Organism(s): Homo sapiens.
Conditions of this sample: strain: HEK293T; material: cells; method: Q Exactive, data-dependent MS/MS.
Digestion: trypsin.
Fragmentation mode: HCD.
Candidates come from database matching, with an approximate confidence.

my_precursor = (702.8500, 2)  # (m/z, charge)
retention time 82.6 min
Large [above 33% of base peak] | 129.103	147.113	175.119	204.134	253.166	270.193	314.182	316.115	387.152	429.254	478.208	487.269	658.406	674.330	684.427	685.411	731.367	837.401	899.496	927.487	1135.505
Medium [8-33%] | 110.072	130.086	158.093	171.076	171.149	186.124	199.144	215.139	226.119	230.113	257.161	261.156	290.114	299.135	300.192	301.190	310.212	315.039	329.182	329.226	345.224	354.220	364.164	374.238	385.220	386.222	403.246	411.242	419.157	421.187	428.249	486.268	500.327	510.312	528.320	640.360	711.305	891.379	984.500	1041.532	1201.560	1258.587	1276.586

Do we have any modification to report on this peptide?
Yes; carbamidomethylation on C6 and carbamidomethylation on C11.

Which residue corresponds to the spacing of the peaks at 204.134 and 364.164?
Gap of 160.030 observed, consistent with residue mass 160.031 for cysteine (C) with carbamidomethylation.

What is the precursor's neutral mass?
Applying (m/z − 1.00728) × 2 yields 1403.685 Da.

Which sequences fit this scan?
LRPFGC[Carbamidomethyl]PVGGC[Carbamidomethyl]GK (confidence 99%)

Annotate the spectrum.
253.17 b2-NH3+; 478.21 y5+; 129.10 y1-H2O+; 1135.51 y11+; 270.19 b2+; 674.33 y7+; 204.13 y2+; 927.49 b8+; 899.50 a8+; 731.37 b6+; 147.11 y1+; 1041.53 b10+; 364.16 y3+; 421.19 y4+; 130.09 y1-NH3+; 891.38 y9+; 1258.59 b12+; 1201.56 b11+; 186.12 y2-H2O+

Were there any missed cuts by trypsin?
Missed cleavages: none.

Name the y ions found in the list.
y1, y2, y3, y4, y5, y7, y9 and y11.

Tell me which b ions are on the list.
b2, b6, b8, b10, b11 and b12.